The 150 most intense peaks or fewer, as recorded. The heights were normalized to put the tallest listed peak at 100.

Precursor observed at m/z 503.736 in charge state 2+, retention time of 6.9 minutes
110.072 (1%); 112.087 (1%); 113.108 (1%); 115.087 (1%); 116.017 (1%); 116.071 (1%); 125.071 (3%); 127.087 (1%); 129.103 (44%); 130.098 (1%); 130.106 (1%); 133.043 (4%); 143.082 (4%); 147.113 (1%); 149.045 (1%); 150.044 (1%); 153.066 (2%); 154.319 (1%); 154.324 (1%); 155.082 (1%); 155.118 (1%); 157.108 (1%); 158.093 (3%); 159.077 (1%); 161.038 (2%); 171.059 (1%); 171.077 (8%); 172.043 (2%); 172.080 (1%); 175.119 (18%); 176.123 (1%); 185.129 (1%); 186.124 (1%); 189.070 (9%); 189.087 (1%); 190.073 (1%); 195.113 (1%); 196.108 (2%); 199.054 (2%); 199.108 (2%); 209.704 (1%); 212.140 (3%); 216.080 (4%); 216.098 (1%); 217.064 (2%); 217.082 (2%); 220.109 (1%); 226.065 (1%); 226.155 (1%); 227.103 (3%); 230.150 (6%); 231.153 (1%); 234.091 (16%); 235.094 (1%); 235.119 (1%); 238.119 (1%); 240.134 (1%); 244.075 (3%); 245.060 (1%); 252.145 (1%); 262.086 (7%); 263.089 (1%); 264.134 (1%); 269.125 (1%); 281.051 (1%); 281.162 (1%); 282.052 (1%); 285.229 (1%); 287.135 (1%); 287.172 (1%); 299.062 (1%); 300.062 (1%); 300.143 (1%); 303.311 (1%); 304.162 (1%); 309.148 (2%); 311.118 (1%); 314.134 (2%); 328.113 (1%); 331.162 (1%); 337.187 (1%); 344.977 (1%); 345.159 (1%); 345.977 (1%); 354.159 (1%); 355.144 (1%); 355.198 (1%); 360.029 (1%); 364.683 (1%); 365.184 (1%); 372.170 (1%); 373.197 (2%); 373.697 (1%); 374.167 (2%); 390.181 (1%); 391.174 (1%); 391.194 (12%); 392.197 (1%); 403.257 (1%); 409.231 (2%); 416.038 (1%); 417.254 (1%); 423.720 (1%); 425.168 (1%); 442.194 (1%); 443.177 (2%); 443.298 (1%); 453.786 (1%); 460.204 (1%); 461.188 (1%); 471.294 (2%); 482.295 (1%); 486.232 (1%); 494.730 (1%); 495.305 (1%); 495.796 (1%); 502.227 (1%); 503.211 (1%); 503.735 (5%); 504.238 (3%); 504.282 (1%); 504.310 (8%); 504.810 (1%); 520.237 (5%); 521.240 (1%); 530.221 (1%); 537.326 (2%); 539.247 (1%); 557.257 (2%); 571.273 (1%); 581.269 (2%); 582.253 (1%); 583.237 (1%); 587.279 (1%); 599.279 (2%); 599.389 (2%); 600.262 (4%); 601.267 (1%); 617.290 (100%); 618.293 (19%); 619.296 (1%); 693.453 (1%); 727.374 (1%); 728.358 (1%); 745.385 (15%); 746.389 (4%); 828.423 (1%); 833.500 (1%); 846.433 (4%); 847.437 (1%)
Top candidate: C[Carbamidomethyl]TKPESER - confident, 99%
Chemical formula: C39H67N13O16S; Monoisotopic mass: 1005.4549 Da; Bond coverage: 7 of 7; Precursor neutral mass: 1005.457 Da; Stretches of unproven order: none
Fragment annotation: 175.12 y1, 304.16 y2, 391.19 y3, 520.24 y4, 617.29 y5, 309.15 y5^2, 745.39 y6, 373.20 y6^2, 846.43 y7, 423.72 y7^2, 262.09 b2, 390.18 b3, 157.11 y1-H2O, 158.09 y1-NH3, 287.14 y2-NH3, 374.17 y3-NH3, 502.23 y4-H2O, 599.28 y5-H2O, 600.26 y5-NH3, 300.14 y5-H2O^2, 727.37 y6-H2O, 728.36 y6-NH3, 364.68 y6-NH3^2, 828.42 y7-H2O, 244.08 b2-H2O, 372.17 b3-H2O, 133.04 a1, 234.09 a2, 494.73 p-H2O^2, 503.74 p^2, 189.09 int ES-CO, 199.11 int PE-CO, 212.14 int TK-H2O, 217.08 int ES, 226.16 int KP, 227.10 int PE, 230.15 int TK, 314.13 int PES, 337.19 int KPE-H2O, 355.20 int KPE, 443.18 int PESE, 112.09 imm(R-NH3), 176.12 y1 M+1, 231.15 int TK M+1, 235.09 a2 M+1, 263.09 b2 M+1, 365.18 y6-NH3^2 M+1, 373.70 y6^2 M+1, 392.20 y3 M+1, 504.24 p^2 M+1, 521.24 y4 M+1, 601.27 y5-NH3 M+1, 618.29 y5 M+1, 619.30 y5 M+2, 746.39 y6 M+1, 847.44 y7 M+1

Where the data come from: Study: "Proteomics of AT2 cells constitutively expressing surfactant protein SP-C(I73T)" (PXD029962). Source organism: Mus musculus. Conditions of this sample: strain: C57BL/6J; material: isolated lung alveolar type 2 cells; genotype: Sftpc I73T knock-in with Emc3 deletion in AT2 cells (I73T/CreERT;Emc3 flox/flox). Proteolysis: trypsin. For these measurements the instrument was Q Exactive HF and fragmentation was done by HCD.